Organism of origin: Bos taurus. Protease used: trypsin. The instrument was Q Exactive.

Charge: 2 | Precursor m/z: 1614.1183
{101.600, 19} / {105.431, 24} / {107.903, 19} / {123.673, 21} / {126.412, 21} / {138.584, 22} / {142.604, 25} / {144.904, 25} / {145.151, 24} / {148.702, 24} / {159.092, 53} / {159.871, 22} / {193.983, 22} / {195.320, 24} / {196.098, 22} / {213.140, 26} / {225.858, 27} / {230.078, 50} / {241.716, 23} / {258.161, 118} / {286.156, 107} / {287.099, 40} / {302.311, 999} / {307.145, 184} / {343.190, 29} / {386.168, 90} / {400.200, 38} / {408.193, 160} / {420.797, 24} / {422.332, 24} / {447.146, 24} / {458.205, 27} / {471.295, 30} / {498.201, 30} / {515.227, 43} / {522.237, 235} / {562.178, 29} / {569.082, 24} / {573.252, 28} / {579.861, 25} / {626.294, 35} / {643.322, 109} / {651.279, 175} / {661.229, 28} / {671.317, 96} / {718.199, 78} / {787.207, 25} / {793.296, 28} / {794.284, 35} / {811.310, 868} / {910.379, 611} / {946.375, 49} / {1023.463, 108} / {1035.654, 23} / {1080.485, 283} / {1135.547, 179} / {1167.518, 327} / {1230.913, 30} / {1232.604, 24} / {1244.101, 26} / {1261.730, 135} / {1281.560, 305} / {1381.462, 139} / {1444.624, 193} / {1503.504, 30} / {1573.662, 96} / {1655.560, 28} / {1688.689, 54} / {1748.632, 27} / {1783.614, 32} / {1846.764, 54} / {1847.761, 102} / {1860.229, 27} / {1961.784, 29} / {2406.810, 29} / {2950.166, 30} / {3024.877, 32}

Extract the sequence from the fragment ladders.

The neutral mass of the precursor (m/z 1614.1183, 2+) is 3226.222 Da.

y-ion ladder, read starting at the C-terminus, from H2O plus a proton (19.018):
y2 307.145: +288.127 = a gap that could be C(+57.02) + K
y3 408.193: +101.048 = T
y4 522.237: +114.044 = N
y5 651.279: +129.042 = E
y6 811.310: +160.031 = C(+57.02)
y7 910.379: +99.069 = V
y8 1023.463: +113.084 = L/I
y9 1080.485: +57.022 = G
y10 1167.518: +87.033 = S
y11 1281.560: +114.042 = N
y12 1444.624: +163.064 = Y
y13 1573.662: +129.038 = E
y14 1688.689: +115.027 = D
y16 1846.764: +158.075 = a gap that could be A + S, or G + T
y17 1961.784: +115.020 = D
Last y ion to whole peptide (MH+): 1265.45 = a gap, left open

b series from the N-terminal end, starting value H+ (1.007):
b2 286.156: +285.149 = a gap that could be E + R, or V + W
b3 400.200: +114.044 = N
b4 515.227: +115.027 = D
b(n) 671.317: +156.090 = a gap that could be R, or G + V
b(n) 946.375: +275.058 = a gap that could be C(+57.02) + D
b(n) 1381.462: +435.087 = a gap, left open
b(n) 1783.614: +402.152 = a gap, left open

From b 946.375, y 1961.784 and the neutral mass: 320.08 = tentatively C(+57.02) + C(+57.02)

So far the sequence reads <285.149>ND<156.090><275.058><320.08>D<158.075>DEYNSGLVC(cam)ENT<288.127>, with masses in place of the unread parts. Any L could be I.

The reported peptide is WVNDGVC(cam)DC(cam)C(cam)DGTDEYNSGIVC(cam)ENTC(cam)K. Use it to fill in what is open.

- WV: calculated 285.148, observed 285.149
- GV: calculated 156.090, observed 156.090
- C(cam)D: calculated 275.058, observed 275.058
- C(cam)C(cam): calculated 320.061, observed 320.08
- GT: calculated 158.069, observed 158.075
- C(cam)K: calculated 288.126, observed 288.127
Calculated mass 3226.204 Da; observed 3226.222 Da.

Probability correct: 99%
Ions assigned:
- 307.145: y2
- 408.193: y3
- 522.237: y4
- 651.279: y5
- 811.310: y6
- 910.379: y7
- 1023.463: y8
- 1080.485: y9
- 1167.518: y10
- 1281.560: y11
- 1444.624: y12
- 1573.662: y13
- 1688.689: y14
- 1846.764: y16
- 1961.784: y17
- 286.156: b2
- 400.200: b3
- 515.227: b4
- 671.317: b6
- 946.375: b8
- 1381.462: b11
- 1783.614: b15
- 793.296: y6-H2O
- 794.284: y6-NH3
- 498.201: b4-NH3
- 258.161: a2
- 643.322: a6
- 230.078: internal ND
- 287.099: internal NDG
- 386.168: internal VNDG
- 159.092: immonium W
- 1847.761: y16 13C